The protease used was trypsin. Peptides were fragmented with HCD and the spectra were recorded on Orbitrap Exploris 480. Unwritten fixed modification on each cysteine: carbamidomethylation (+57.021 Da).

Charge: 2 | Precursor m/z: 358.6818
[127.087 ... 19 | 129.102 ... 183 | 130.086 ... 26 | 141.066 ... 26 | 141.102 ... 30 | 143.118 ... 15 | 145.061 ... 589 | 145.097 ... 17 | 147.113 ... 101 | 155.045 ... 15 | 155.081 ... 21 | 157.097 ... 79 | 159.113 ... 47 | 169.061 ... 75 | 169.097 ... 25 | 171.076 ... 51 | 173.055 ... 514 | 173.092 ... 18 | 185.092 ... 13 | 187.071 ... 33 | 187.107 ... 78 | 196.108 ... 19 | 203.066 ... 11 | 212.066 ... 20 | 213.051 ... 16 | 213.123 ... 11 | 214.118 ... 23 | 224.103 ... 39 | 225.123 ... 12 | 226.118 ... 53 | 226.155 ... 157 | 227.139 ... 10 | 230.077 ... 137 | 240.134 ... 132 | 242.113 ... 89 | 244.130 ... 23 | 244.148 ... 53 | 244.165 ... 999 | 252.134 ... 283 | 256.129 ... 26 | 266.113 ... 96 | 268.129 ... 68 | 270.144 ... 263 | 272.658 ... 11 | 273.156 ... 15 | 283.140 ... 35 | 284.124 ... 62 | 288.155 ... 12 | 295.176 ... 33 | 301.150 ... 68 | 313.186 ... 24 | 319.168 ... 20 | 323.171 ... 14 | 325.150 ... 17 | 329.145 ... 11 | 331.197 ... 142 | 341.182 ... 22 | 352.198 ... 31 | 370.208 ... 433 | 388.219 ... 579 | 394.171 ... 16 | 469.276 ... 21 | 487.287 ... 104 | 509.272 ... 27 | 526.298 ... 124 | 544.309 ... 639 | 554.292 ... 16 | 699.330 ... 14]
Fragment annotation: y1-18 (129.10), y1-17 (130.09), a1 (145.06), y1 (147.11), GV internal (157.10), b1 (173.06), SP internal (185.09), b2-18 (212.07), GVG internal (214.12), GSP-18 internal (224.10), VGS-18 internal (226.12), y2-18 (226.16), y2-17 (227.14), b2 (230.08), GSP internal (242.11), VGS internal (244.13), y5^2 (244.15), y2 (244.17), y6^2 (272.66), a3 (301.15), y3-18 (313.19), b3 (329.15), y3 (331.20), VGSP internal (341.18), y4-18 (370.21), y4 (388.22), y5-18 (469.28), y5 (487.29), y6-18 (526.30), y6 (544.31)
Putative peptide: (carb)-EGVGSPK - 0.90
Molecular formula: C29H49N9O12 | Calculated monoisotopic mass: 715.3501 Da | Error: -1.4 ppm | Bond coverage: 6 of 6 | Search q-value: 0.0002 | Measured neutral mass: 715.349 Da